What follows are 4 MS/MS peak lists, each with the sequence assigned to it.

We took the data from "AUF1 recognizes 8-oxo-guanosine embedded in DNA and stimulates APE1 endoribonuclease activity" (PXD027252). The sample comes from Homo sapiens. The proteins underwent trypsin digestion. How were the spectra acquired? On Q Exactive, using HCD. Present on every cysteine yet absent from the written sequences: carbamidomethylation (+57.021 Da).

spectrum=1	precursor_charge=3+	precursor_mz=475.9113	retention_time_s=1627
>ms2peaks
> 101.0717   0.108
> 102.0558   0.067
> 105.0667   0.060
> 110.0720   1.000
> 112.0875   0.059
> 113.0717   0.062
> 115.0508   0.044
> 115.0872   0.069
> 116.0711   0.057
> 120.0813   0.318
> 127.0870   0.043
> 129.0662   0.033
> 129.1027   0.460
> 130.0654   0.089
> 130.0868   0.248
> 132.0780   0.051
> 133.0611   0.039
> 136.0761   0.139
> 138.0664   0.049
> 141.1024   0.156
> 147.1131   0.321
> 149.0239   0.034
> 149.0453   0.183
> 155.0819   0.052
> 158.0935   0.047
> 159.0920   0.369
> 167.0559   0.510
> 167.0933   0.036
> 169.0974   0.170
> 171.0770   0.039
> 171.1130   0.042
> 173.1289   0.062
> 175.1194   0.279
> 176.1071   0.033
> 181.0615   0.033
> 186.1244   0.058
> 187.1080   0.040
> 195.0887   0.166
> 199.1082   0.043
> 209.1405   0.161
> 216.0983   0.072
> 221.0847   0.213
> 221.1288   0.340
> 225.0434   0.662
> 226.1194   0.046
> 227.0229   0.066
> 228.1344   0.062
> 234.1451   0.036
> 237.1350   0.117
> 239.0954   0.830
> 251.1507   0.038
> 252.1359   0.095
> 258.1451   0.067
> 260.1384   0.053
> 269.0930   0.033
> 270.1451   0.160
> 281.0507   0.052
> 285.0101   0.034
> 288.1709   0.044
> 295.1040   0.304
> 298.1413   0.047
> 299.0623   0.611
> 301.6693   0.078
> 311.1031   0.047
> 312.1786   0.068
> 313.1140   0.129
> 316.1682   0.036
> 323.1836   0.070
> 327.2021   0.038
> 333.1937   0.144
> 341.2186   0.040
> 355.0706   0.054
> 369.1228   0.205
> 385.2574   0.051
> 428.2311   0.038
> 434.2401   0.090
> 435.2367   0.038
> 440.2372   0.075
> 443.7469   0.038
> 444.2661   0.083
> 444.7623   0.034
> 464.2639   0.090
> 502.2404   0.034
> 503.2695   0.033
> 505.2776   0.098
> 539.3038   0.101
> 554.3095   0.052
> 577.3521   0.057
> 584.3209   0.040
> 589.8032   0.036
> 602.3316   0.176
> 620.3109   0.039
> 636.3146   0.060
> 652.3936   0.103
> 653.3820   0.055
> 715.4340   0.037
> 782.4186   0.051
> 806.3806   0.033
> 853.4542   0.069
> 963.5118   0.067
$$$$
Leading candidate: HGKPTDSTPATWK 99%
Share of listed intensity explained: 30%
Backbone bonds with an ion: 8 of 12
Protein: H/ACA ribonucleoprotein complex subunit DKC1 (DKC1, O60832)
Annotated peaks: 110.0720 = immonium H; 129.1027 = y1-H2O; 130.0868 = y1-NH3; 147.1131 = y1; 159.0920 = immonium W; 167.0933 = a2; 195.0887 = b2; 252.1359 = internal TPA-H2O; 270.1451 = internal TPA; 301.6693 = y5²⁺; 316.1682 = y2-NH3; 323.1836 = b3; 327.2021 = internal KPT; 333.1937 = y2; 434.2401 = y3; 503.2695 = b5-H2O; 505.2776 = y4; 584.3209 = y5-H2O; 602.3316 = y5; 636.3146 = b6; 806.3806 = b8-H2O

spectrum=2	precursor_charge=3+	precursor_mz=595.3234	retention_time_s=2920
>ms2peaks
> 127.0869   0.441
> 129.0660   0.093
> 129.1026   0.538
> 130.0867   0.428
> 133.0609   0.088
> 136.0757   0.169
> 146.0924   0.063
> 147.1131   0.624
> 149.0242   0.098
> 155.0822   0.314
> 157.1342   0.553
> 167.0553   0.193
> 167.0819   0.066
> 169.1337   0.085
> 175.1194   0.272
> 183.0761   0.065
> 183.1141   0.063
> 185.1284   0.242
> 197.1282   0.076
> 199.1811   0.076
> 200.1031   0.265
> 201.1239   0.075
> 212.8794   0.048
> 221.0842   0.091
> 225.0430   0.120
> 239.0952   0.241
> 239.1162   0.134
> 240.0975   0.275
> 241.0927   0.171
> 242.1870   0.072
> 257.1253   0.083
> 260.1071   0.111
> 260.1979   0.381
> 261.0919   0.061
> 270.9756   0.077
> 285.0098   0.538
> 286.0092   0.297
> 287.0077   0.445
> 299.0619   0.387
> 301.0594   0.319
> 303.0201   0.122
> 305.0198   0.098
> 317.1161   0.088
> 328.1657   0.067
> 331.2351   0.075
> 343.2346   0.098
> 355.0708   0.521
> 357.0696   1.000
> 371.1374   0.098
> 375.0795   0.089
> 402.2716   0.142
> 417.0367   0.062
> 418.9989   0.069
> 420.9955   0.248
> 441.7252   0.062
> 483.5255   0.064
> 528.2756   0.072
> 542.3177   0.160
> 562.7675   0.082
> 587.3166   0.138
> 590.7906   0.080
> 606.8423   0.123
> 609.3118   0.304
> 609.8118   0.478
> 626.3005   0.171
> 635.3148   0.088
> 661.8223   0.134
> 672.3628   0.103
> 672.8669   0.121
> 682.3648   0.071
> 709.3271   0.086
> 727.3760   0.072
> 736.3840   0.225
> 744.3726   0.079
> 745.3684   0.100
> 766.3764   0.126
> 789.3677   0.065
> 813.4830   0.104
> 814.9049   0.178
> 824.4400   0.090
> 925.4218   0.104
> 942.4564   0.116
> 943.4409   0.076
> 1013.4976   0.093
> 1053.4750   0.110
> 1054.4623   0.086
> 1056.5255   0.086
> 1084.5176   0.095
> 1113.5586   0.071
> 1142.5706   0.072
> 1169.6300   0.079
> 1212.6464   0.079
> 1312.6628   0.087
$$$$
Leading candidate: LAQQMENRPSVQAALK 99%
Share of listed intensity explained: 25%
Backbone bonds with an ion: 10 of 15
Protein: Chromatin target of PRMT1 protein (CHTOP, Q9Y3Y2)
Annotated peaks: 129.1026 = y1-H2O; 130.0867 = y1-NH3; 147.1131 = y1; 157.1342 = a2; 185.1284 = b2; 242.1870 = y2-H2O; 260.1979 = y2; 331.2351 = y3; 402.2716 = y4; 542.3177 = y10²⁺; 606.8423 = y11²⁺; 672.3628 = y12²⁺; 672.8669 = y12²⁺ isotope; 727.3760 = b13²⁺; 736.3840 = y13²⁺; 813.4830 = y8

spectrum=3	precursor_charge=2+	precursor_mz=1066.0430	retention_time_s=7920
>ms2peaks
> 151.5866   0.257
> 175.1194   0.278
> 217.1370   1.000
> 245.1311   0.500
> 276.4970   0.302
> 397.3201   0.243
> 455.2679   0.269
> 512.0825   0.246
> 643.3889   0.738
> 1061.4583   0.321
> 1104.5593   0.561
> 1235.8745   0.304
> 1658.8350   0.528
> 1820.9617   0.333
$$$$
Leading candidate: MLLDPMGGIVMTNDGNAILR 90%
Share of listed intensity explained: 61%
Backbone bonds with an ion: 5 of 19
Protein: T-complex protein 1 subunit gamma (CCT3, P49368)
Annotated peaks: 175.1194 = y1; 217.1370 = a2; 245.1311 = b2; 643.3889 = y6; 1104.5593 = y10; 1658.8350 = y16

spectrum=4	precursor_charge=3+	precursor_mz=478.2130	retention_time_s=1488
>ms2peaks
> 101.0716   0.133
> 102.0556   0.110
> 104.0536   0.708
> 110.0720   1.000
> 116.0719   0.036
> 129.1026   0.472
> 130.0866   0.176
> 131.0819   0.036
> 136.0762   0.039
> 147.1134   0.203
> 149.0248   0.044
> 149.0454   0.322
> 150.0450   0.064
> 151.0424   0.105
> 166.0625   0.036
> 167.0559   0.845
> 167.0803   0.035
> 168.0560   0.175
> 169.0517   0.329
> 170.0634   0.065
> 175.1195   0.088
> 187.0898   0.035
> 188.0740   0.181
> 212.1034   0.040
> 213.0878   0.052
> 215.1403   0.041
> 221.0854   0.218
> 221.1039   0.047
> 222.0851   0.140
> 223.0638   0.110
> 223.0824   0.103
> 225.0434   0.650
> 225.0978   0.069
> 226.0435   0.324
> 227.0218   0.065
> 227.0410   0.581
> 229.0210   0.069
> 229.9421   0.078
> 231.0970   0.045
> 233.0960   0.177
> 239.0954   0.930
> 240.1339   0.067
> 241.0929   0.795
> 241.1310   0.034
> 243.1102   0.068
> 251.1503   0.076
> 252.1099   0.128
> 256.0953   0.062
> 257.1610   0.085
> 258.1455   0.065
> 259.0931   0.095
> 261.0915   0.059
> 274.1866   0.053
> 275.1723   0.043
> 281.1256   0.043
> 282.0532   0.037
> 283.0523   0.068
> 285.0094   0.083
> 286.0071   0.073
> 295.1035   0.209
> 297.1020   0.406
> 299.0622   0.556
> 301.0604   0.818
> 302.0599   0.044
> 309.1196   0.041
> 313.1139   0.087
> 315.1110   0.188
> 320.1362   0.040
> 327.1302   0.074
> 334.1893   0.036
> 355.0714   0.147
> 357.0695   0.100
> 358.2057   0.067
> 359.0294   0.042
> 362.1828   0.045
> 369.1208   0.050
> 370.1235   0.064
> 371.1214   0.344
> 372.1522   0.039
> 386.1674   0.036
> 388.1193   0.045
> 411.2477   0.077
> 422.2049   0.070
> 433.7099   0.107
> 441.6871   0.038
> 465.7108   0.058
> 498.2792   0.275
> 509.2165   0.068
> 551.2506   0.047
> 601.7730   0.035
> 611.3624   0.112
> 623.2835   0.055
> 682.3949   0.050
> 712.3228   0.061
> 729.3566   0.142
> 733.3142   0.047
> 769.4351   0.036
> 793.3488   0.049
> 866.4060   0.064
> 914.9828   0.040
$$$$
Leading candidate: MEELHNQEM[+15.9949]QK 99%
Share of listed intensity explained: 23%
Backbone bonds with an ion: 7 of 10
Protein: Splicing factor, proline- and glutamine-rich (SFPQ, P23246)
Annotated peaks: 101.0716 = immonium Q; 102.0556 = immonium E; 104.0536 = immonium M; 110.0720 = immonium H; 129.1026 = y1-H2O; 130.0866 = y1-NH3; 147.1134 = y1; 233.0960 = a2; 257.1610 = y2-H2O; 258.1455 = y2-NH3; 261.0915 = b2; 275.1723 = y2; 422.2049 = y3; 433.7099 = y7-CH4SO²⁺; 465.7108 = y7²⁺; 551.2506 = y4; 729.3566 = y6-CH4SO; 793.3488 = y6